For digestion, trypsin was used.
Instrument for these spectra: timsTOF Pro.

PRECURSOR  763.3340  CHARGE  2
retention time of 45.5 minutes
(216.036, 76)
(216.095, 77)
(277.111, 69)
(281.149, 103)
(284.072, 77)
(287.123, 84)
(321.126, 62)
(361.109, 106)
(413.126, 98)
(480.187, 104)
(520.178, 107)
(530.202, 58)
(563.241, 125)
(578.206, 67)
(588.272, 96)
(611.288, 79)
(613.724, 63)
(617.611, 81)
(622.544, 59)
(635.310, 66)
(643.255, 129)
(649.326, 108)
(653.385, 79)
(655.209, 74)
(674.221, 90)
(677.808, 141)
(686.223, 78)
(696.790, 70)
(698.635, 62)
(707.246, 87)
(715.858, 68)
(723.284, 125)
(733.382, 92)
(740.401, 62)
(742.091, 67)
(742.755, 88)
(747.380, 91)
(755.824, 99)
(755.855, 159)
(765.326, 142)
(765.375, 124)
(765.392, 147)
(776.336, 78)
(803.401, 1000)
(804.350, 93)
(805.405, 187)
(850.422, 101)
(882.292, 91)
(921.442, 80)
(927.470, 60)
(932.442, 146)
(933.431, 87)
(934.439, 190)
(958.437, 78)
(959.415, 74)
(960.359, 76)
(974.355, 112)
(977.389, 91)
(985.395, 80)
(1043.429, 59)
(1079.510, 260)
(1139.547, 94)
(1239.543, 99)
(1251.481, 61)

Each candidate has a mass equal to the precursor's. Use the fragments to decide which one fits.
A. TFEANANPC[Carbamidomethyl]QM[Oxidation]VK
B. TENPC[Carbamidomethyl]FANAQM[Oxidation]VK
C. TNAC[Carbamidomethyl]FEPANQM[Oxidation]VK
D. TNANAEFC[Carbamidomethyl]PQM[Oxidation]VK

Option C. Looking at matched b and y ions, we get 1 for A, 0 for B, 7 for C and 2 for D.

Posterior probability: 0.99
Fragment matches: b2 216.095 | y5 635.310 | b6 723.284 | y7 803.401 | y8 932.442 | y9 1079.510 | y10 1239.543